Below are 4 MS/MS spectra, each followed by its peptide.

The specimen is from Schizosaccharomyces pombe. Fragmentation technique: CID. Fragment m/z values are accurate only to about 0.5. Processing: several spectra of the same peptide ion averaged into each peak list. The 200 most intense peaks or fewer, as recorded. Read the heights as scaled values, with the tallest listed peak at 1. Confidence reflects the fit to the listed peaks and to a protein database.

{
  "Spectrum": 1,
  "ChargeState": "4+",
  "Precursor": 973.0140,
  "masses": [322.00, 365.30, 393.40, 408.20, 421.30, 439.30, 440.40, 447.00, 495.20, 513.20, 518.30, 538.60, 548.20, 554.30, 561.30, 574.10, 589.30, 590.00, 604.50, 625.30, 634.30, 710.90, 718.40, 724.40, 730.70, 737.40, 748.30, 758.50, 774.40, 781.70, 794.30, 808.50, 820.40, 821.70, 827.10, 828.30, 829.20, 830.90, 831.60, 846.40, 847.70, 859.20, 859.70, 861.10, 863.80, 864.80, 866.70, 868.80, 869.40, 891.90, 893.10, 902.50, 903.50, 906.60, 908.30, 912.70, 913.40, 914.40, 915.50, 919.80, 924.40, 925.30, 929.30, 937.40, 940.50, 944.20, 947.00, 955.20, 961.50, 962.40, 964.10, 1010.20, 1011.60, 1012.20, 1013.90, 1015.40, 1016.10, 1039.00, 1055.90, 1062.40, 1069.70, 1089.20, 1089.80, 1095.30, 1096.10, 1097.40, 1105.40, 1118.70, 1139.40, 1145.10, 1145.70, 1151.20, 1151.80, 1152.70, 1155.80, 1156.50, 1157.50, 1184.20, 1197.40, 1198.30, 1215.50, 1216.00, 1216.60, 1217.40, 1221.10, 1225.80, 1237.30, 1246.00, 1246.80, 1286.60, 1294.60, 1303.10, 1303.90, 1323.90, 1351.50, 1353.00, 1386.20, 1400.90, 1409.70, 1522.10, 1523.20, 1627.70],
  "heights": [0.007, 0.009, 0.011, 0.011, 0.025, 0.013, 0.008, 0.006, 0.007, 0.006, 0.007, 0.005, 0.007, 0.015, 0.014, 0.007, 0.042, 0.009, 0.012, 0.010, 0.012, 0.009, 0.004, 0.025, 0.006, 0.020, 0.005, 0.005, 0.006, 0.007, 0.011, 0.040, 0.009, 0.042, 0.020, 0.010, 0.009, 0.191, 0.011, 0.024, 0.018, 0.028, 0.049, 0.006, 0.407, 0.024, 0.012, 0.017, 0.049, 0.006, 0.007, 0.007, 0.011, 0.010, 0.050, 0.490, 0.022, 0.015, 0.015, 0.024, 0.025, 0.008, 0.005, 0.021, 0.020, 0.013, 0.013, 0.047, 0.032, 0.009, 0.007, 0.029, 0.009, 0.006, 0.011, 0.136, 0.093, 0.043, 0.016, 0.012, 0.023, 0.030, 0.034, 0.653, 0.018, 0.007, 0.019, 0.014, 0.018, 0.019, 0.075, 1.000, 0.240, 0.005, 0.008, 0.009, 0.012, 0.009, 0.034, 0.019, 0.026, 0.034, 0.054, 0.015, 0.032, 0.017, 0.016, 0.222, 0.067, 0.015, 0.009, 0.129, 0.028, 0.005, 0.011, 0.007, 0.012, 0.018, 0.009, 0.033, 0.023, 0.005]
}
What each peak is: 961.50 is y17++, 1246.00 is y23++, 830.90 is y23+++, 1303.10 is y24++, 1015.40 is y28+++, 1039.00 is y29+++, 1095.30 is y31+++, 1151.20 is y33+++, 1216.60 is y35+++, 846.40 is b9, 421.30 is b4-H2O, 589.30 is b6-H2O
Best match: ELPVPAPAAPQTLNPPSVSTVQQSKPIESNTHTPEVK [fairly high, 90%]
Modified residues: none
Intensity explained: 46%
Bond coverage: 8 of 36

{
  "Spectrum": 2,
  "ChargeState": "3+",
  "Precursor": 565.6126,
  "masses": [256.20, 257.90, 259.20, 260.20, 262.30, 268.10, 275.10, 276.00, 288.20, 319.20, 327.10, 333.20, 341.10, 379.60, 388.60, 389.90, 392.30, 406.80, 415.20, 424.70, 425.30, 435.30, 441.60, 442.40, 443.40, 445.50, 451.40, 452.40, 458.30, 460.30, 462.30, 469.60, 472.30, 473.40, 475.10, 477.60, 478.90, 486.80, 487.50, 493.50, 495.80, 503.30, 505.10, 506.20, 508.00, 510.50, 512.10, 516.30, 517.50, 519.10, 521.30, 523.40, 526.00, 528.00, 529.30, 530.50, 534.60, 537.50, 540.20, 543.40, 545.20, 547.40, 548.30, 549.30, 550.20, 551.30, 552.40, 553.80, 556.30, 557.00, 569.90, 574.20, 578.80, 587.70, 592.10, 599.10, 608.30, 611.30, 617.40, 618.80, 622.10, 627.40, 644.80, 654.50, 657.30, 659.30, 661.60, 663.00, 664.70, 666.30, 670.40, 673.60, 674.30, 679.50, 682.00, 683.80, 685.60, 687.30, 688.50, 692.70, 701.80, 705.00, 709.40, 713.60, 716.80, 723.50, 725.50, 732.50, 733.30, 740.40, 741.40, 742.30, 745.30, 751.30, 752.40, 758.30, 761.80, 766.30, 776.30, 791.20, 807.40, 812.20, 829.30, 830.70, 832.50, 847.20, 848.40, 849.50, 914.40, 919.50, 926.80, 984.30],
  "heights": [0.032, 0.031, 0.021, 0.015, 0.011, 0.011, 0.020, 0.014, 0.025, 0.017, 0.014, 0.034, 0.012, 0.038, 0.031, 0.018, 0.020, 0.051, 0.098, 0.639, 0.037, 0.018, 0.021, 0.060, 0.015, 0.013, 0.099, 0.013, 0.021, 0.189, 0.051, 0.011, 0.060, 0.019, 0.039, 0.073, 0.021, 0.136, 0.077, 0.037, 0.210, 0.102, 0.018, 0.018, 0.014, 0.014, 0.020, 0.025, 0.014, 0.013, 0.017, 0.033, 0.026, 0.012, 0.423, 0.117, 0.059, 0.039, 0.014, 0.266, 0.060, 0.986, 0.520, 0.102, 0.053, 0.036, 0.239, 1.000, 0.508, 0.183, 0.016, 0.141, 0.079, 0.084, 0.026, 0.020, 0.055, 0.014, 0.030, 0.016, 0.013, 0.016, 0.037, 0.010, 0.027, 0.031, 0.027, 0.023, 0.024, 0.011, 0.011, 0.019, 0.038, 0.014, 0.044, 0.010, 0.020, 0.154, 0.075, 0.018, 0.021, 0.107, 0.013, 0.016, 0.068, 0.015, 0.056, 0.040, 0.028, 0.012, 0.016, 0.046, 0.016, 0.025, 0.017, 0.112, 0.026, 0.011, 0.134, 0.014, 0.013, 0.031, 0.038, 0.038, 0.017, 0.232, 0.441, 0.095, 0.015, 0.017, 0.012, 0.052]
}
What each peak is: 751.30 is y7, 848.40 is y8, 424.70 is y8++, 460.30 is y9++, 495.80 is y10++, 552.40 is y11++, 587.70 is y12++, 592.10 is b5, 705.00 is b6, 776.30 is b7, 847.20 is b8, 486.80 is y10-H2O++, 543.40 is y11-H2O++, 574.20 is b5-H2O, 687.30 is b6-H2O, 758.30 is b7-H2O, 415.20 is b8-H2O++, 849.50 is y8 iso1
Best match: EYDLAIAAPSTTESAR [high, 99%]
Modified residues: none
Intensity explained: 33%
Bond coverage: 6 of 15

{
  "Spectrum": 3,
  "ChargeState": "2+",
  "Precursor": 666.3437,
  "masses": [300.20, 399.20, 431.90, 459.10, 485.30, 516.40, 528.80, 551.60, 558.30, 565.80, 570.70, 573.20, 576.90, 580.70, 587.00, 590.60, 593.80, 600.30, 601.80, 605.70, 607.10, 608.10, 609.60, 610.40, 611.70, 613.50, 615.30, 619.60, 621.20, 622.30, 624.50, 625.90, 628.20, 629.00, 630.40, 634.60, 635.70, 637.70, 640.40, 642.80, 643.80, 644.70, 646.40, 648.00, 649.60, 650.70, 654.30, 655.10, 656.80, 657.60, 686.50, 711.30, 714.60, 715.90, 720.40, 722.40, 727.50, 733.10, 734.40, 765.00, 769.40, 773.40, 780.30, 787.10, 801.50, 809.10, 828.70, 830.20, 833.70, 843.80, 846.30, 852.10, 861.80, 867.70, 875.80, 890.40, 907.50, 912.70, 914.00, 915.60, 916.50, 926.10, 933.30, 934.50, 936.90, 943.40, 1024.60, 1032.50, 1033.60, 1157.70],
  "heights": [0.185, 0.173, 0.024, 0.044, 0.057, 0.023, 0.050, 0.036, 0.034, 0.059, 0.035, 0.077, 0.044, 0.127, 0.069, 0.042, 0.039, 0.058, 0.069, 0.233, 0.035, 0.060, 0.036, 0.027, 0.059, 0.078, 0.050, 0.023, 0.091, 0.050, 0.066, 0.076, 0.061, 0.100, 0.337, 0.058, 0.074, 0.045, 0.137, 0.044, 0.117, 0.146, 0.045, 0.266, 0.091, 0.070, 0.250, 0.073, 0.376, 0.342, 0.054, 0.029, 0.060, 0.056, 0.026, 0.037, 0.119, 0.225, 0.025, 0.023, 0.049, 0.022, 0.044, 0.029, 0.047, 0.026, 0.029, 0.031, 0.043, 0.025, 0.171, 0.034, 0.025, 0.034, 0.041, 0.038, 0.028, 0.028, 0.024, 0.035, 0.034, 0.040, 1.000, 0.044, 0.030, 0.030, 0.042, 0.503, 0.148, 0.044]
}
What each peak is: 733.10 is y6, 846.30 is y7, 933.30 is y8, 1032.50 is y9, 300.20 is b3, 399.20 is b4, 727.50 is b7, 1024.60 is b10-H2O, 1033.60 is y9 iso1
Best match: DALVSIQSVEDR [high, 99%]
Modified residues: none
Intensity explained: 32%
Bond coverage: 5 of 11

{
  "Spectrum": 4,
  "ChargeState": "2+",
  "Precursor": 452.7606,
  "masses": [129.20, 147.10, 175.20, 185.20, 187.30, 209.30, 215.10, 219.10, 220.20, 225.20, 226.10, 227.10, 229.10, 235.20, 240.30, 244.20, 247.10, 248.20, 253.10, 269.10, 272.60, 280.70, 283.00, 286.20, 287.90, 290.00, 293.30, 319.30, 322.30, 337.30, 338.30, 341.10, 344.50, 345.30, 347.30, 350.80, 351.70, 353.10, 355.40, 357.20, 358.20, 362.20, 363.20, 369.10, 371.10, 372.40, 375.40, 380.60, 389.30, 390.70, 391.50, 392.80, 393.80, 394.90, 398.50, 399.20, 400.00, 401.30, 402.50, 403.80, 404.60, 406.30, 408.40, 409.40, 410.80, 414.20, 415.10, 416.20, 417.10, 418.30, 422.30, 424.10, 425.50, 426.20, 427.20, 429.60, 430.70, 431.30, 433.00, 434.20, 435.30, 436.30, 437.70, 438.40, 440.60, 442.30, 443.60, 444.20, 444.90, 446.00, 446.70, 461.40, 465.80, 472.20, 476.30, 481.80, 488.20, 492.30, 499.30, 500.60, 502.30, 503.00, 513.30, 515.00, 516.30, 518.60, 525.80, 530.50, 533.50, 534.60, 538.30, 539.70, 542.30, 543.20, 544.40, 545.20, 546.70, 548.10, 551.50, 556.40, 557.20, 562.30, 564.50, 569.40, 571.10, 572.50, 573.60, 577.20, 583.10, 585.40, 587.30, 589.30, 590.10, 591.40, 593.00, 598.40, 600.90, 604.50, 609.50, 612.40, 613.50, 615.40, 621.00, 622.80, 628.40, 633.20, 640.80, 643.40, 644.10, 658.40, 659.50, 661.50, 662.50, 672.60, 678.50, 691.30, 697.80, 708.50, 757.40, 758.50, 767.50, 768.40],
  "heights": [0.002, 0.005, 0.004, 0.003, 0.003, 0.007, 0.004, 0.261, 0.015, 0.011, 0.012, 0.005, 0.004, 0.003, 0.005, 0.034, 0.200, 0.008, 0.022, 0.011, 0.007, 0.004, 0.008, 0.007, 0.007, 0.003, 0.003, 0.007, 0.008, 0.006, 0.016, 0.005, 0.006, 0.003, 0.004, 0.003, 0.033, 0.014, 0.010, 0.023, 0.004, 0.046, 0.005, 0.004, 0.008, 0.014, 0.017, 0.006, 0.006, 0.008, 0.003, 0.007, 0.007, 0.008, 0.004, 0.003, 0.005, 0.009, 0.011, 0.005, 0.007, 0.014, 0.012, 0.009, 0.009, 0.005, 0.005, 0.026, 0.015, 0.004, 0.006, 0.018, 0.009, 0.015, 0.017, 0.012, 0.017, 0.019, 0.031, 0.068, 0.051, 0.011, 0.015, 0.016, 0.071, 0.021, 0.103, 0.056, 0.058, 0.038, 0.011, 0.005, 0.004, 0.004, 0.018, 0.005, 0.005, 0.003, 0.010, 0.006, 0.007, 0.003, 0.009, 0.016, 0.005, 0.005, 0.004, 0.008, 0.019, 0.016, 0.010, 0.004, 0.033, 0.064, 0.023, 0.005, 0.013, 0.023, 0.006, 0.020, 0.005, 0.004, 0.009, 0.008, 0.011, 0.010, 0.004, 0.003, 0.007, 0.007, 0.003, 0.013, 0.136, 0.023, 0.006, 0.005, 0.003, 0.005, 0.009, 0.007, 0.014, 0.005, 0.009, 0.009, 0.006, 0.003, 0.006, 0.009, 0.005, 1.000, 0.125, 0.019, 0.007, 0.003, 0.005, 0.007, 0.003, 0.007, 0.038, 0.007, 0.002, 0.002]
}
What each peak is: 244.20 is y2, 357.20 is y3, 543.20 is y5, 658.40 is y6, 757.40 is y7, 247.10 is b2, 362.20 is b3, 548.10 is b5, 219.10 is a2, 443.60 is prec-H2O++, 358.20 is y3 iso1, 363.20 is b3 iso1, 659.50 is y6 iso1, 758.50 is y7 iso1
Best match: FVDVSLPK [high, 99%]
Modified residues: none
Intensity explained: 53%
Bond coverage: 5 of 7